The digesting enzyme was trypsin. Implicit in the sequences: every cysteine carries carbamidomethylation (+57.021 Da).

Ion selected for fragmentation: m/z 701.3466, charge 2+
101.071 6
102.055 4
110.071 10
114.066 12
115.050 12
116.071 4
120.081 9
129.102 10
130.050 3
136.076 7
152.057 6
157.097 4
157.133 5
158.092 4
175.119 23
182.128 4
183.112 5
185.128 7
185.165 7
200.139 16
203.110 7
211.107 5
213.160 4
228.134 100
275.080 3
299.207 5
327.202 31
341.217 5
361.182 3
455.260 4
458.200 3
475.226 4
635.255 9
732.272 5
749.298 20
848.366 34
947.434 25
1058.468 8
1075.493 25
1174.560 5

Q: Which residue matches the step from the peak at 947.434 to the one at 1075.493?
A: The observed gap, 128.059, agrees with the residue mass of glutamine (Q), 128.059.

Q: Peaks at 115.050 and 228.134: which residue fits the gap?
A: Gap of 113.084 observed, consistent with residue mass 113.084 for leucine or isoleucine (L/I).

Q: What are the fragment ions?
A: 175.12: y1 +R, 361.18: y3 +GE, 475.23: y4 +N, 635.26: y5 +C, 749.30: y6 +N, 848.37: y7 +V, 947.43: y8 +V, 1075.49: y9 +Q, 1174.56: y10 +V, 115.05: b1 +(+43.01)-A, 228.13: b2 +L, 327.20: b3 +V, 455.26: b4 +Q, 158.09: y1-NH3, 458.20: y4-NH3, 732.27: y6-NH3, 1058.47: y9-NH3, 200.14: a2, 299.21: a3, 185.17: LV-CO internal, 213.16: LV internal, 275.08: NC internal, 341.22: LVQ internal, 101.07: Q immonium, 102.06: E immonium

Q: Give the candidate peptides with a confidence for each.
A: (+43.01)-ALVQVVNCNGER 85%

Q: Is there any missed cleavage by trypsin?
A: It has none.

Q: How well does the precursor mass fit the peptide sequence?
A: Referenced to the computed m/z of 701.3488, the error is -3.1 ppm.

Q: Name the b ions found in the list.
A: b1, b2, b3 and b4.

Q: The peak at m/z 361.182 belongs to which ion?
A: The signal at m/z 361.182 is annotated y3: the last 3 residues (GER), charge 1+.